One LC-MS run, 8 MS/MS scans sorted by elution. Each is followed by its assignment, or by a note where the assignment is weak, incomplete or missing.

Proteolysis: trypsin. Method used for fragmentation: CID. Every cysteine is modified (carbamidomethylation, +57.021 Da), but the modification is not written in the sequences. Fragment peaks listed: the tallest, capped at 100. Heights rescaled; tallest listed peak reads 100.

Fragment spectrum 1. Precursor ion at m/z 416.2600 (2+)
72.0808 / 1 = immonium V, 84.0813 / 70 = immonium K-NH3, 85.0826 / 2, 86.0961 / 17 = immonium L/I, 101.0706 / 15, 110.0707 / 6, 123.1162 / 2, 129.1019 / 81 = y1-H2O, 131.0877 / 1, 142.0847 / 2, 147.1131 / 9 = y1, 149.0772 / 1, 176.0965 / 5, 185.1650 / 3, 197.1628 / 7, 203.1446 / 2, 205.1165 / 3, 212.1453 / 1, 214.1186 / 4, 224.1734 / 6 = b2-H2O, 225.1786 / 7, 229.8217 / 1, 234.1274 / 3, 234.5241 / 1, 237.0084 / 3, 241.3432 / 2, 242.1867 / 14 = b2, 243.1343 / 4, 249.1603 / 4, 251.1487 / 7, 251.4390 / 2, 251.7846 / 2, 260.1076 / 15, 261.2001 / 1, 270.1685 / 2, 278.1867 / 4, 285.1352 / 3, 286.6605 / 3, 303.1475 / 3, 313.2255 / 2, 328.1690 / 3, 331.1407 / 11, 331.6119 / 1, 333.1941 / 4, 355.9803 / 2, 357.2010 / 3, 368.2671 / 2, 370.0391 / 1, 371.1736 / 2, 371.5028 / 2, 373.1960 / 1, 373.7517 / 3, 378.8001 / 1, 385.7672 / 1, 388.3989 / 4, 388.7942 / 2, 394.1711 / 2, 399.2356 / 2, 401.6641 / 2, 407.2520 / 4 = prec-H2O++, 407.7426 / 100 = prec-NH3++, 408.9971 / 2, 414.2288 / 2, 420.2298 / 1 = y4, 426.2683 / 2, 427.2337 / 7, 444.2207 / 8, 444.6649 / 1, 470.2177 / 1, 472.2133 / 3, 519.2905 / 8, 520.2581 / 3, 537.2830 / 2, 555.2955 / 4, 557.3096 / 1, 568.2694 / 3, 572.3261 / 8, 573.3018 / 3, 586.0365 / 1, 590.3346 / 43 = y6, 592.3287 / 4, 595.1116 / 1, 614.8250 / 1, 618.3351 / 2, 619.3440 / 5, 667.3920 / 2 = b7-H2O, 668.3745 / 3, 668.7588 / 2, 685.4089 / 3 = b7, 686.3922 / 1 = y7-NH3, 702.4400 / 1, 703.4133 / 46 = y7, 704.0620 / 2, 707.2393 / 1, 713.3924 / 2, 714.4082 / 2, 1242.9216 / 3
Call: KIVAAMAK, 50%

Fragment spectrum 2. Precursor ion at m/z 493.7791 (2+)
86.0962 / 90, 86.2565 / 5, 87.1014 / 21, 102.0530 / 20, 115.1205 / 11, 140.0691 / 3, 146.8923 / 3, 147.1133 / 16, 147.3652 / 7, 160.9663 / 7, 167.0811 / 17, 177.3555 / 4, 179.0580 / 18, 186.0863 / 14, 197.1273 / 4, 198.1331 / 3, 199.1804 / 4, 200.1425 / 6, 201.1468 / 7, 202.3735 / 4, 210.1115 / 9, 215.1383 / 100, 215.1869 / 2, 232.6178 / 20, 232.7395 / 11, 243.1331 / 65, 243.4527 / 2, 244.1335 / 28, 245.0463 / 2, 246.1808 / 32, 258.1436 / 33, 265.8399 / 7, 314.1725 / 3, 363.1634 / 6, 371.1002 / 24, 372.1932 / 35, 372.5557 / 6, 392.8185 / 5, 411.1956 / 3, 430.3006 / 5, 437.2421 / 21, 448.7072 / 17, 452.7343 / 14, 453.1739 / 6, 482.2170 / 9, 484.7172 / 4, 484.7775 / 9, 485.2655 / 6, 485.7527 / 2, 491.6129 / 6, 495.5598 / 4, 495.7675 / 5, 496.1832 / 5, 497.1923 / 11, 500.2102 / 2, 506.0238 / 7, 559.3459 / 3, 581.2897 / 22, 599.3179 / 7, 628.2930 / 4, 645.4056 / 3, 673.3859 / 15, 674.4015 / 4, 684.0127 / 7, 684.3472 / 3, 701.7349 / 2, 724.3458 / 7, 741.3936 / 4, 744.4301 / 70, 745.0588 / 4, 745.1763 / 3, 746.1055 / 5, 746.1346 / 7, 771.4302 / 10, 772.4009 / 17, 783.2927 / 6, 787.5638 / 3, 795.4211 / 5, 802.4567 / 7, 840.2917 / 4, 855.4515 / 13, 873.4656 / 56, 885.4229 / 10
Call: not identified

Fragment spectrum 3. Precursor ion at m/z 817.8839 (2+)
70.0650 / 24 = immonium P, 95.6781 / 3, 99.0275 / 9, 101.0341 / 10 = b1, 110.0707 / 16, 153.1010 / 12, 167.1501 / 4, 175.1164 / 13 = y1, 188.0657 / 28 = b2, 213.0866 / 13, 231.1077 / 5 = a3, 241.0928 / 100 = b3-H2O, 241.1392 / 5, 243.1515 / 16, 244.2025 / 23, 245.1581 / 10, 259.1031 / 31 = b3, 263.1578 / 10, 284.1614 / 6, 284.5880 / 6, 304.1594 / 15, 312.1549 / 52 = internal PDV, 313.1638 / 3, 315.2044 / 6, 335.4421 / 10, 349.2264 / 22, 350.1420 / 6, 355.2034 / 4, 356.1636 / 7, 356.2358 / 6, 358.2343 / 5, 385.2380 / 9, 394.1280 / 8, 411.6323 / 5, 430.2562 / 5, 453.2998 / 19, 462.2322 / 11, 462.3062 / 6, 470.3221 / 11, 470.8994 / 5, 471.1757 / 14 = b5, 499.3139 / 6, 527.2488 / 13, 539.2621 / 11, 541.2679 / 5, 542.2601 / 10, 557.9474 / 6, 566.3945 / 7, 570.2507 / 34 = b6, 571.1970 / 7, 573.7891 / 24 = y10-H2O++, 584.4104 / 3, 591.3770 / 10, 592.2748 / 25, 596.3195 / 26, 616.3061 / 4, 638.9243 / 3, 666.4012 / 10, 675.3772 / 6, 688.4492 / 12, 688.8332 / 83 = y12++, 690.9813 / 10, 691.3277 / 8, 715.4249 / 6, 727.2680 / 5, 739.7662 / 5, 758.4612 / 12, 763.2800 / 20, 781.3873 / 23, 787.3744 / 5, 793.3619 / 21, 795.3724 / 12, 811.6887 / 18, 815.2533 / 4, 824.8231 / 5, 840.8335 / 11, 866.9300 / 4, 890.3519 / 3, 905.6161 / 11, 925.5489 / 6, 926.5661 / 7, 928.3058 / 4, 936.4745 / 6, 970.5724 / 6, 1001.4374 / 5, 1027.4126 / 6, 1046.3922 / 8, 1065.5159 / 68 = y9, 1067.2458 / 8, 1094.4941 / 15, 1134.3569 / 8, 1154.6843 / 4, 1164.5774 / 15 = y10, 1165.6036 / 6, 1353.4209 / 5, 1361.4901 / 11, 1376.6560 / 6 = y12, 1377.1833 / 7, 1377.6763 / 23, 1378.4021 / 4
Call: [Carbamyl]-GSAPDVPMQNYGSLR, 40%

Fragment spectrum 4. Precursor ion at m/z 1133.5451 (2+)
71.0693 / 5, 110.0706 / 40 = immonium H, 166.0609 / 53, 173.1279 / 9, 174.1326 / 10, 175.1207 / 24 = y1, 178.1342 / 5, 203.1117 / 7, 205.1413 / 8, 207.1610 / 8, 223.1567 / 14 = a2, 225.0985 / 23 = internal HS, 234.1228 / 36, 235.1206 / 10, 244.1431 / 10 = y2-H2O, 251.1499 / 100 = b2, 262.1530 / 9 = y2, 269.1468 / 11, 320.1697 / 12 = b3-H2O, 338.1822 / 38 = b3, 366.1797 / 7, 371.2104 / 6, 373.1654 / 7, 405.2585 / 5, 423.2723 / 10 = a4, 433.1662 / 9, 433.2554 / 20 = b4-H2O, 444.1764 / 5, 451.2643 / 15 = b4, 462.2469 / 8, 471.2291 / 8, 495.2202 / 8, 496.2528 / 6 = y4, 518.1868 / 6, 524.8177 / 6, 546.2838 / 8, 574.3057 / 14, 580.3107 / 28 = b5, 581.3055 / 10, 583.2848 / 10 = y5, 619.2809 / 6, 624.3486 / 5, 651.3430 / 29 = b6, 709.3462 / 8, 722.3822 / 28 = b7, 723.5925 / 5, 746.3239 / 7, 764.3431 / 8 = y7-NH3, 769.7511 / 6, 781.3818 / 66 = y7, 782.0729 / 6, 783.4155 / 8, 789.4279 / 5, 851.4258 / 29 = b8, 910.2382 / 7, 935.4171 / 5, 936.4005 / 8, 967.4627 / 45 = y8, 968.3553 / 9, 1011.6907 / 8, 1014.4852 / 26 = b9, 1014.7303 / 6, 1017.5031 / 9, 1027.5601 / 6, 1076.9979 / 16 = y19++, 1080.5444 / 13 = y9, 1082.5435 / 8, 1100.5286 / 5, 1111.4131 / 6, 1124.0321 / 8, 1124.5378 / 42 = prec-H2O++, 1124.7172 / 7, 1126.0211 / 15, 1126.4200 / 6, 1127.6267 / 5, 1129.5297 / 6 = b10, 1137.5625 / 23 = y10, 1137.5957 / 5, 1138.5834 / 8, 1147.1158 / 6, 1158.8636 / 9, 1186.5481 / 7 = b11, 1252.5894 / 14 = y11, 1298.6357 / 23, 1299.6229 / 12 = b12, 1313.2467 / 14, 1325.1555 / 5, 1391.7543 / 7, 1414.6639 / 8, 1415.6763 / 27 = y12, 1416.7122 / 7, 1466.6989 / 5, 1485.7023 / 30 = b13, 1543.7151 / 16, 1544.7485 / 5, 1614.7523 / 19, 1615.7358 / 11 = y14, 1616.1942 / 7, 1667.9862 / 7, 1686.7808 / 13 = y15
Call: IHSIEAAEYN[Deamidated]GIWPTSSFSR, 99%
Modified residues: deamidation on N10
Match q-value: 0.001

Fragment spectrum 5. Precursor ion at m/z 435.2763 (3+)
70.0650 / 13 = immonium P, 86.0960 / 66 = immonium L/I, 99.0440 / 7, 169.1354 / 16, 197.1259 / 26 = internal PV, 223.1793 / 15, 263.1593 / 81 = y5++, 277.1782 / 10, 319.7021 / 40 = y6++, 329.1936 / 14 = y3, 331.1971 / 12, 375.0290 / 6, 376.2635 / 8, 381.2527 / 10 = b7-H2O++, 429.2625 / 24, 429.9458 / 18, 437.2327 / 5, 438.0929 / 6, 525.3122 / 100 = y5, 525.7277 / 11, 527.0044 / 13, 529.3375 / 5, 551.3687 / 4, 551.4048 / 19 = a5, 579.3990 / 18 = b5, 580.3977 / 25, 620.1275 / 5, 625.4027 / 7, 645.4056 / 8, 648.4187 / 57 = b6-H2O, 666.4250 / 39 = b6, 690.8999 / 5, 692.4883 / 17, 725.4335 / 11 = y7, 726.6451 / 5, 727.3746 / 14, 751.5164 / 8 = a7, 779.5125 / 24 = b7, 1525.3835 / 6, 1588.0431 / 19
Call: VRLPLSLPVGPR, 80%

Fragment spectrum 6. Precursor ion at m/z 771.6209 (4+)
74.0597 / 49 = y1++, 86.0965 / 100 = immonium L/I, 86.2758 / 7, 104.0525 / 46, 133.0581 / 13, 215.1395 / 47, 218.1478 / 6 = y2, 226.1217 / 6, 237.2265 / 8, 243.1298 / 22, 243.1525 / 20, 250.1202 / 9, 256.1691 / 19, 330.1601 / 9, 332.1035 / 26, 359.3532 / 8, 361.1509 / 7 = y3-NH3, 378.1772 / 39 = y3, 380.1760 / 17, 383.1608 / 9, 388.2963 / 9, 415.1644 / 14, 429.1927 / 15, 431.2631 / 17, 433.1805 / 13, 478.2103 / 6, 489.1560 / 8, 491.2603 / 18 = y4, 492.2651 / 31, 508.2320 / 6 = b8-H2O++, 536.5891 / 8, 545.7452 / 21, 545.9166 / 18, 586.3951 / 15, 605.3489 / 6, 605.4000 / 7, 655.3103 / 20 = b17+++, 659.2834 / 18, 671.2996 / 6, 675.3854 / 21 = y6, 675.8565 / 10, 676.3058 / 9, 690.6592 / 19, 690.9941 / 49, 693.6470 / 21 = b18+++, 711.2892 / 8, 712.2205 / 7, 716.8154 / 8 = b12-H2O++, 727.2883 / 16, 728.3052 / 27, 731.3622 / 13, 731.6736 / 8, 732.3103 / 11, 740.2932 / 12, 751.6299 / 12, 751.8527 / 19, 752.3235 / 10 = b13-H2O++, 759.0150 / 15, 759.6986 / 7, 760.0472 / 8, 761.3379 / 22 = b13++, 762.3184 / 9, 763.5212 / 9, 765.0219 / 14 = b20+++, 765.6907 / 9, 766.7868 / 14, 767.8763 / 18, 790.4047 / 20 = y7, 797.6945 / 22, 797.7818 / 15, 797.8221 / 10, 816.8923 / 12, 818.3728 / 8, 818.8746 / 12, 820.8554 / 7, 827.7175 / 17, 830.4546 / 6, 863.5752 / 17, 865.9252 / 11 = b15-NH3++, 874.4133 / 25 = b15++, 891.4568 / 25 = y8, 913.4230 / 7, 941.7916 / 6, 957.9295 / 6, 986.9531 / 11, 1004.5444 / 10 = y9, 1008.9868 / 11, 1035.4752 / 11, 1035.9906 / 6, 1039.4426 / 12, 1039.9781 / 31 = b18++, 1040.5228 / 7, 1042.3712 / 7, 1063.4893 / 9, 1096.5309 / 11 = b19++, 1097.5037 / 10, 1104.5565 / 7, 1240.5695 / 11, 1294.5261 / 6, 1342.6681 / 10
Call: LQDKNHCHVACSALLTDDLTDAIICAK via the M+1 peak, 55%; LQ[Deamidated]DKNHCHVACSALLTDDLTDAIICAK, 30%
From protein: Lysozyme D1 (LOC100055156, F7DXW1)
Protein's organism: Equus caballus

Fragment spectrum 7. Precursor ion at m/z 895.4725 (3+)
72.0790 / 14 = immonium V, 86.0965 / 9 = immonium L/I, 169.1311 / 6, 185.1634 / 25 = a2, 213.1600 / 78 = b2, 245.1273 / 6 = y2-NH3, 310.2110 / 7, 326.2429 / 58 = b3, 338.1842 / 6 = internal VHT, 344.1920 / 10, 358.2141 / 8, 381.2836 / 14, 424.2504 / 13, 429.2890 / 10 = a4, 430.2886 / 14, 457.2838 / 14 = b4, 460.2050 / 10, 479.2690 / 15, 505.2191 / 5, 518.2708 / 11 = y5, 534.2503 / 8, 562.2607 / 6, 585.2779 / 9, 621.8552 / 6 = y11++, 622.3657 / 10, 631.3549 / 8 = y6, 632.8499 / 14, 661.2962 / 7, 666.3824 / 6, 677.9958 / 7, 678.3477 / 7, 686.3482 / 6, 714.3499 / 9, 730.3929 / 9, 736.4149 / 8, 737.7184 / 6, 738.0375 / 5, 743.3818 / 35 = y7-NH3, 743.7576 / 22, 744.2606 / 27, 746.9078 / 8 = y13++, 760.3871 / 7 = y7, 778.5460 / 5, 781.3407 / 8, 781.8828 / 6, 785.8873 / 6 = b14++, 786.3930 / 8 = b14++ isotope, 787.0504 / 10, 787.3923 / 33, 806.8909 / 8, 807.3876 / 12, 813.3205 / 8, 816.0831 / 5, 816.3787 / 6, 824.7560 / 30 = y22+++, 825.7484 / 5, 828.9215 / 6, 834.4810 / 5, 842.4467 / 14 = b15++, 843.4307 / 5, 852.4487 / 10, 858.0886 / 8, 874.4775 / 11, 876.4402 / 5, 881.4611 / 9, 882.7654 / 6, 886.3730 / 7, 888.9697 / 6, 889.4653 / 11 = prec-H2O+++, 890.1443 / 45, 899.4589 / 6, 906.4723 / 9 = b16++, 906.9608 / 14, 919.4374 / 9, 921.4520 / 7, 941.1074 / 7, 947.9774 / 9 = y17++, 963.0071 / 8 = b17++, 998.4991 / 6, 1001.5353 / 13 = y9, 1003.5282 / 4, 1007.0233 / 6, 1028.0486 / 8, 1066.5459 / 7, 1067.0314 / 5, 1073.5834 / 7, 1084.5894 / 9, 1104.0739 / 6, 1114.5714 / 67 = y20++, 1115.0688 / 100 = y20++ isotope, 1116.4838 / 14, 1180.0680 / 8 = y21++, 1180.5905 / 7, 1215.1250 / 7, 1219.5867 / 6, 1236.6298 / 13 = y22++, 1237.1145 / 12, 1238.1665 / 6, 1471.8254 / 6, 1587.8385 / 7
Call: IVLMPVHTDADIDKIQLEIQAGSR plus a sodium ion in place of a proton (+21.982 Da), site not determined, 90%

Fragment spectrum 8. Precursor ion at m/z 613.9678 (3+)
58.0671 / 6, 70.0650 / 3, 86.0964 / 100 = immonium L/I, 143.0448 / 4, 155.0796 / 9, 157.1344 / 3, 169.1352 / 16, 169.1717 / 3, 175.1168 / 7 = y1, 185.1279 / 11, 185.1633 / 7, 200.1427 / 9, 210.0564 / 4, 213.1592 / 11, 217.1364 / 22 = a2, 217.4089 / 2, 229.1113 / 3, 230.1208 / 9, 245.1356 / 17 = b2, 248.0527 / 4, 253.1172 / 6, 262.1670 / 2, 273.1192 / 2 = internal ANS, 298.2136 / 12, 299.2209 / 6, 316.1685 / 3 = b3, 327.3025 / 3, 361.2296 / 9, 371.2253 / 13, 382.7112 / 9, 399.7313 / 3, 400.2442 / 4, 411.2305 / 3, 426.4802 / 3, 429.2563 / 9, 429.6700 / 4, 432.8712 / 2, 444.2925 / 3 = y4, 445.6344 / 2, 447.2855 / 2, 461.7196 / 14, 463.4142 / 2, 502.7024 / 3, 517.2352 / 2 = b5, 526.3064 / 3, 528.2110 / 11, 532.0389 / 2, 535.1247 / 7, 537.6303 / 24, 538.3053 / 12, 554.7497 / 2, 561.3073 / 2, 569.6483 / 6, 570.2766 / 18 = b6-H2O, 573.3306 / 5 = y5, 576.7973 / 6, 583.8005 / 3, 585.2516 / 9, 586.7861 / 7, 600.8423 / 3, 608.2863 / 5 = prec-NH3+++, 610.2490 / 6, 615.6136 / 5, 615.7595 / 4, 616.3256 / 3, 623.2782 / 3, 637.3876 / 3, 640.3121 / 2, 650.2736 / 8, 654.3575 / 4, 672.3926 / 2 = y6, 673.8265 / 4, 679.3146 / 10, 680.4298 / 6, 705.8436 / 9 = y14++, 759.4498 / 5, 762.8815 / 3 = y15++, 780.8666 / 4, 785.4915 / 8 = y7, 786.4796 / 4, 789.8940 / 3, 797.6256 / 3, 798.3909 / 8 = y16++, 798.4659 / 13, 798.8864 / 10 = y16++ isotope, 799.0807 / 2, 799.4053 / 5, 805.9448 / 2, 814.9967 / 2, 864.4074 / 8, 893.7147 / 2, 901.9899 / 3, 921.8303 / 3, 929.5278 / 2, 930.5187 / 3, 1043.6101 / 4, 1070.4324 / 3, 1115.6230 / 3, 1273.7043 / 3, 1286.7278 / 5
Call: LMANSAGSVADLVEVGIR with a calcium ion in place of two protons (+37.947 Da); the site is not settled, 90%